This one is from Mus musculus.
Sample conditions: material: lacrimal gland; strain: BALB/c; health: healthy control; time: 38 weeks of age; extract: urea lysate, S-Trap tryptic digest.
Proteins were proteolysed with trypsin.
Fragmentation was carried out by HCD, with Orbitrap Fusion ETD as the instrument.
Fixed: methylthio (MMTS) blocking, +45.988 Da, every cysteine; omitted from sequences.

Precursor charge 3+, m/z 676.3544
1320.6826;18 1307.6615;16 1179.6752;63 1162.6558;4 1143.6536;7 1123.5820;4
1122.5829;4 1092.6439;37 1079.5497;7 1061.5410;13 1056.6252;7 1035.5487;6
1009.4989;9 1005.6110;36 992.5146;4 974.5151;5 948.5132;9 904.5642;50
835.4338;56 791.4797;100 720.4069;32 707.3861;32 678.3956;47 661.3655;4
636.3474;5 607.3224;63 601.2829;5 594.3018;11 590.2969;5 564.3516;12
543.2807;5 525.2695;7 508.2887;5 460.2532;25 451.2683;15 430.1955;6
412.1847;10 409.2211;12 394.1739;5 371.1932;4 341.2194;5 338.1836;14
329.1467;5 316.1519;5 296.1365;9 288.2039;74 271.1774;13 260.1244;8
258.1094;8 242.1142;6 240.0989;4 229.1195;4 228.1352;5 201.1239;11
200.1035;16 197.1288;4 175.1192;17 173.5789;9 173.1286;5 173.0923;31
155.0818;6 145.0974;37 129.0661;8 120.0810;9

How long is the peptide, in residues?
Length: 20 residues.

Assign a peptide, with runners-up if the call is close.
AGAVGTHLPTSSLDIFGDLR
Match probability: 0.99

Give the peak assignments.
288.2039 -> y2; 607.3224 -> y5; 835.4338 -> y7; 707.3861 -> b8; 720.4069 -> y6; 460.2532 -> y4; 1320.6826 -> y12; 175.1192 -> y1; 200.1035 -> b3; 1307.6615 -> b14; 338.1836 -> b5-H2O; 1061.5410 -> b12-H2O; 271.1774 -> y2-NH3; 409.2211 -> int(GTHL); 201.1239 -> int(SL); 594.3018 -> b7; 296.1365 -> int(GTH); 948.5132 -> y8; 120.0810 -> immonium F; 129.0661 -> b2; 1079.5497 -> b12; 1035.5487 -> y9; 316.1519 -> int(SLD); 601.2829 -> int(PTSSLD); 228.1352 -> int(GAV); 590.2969 -> y5-NH3; 173.1286 -> int(SL-CO); 974.5151 -> b11-H2O; 229.1195 -> int(LD); 992.5146 -> b11; 1123.5820 -> y10 iso1; 1122.5829 -> y10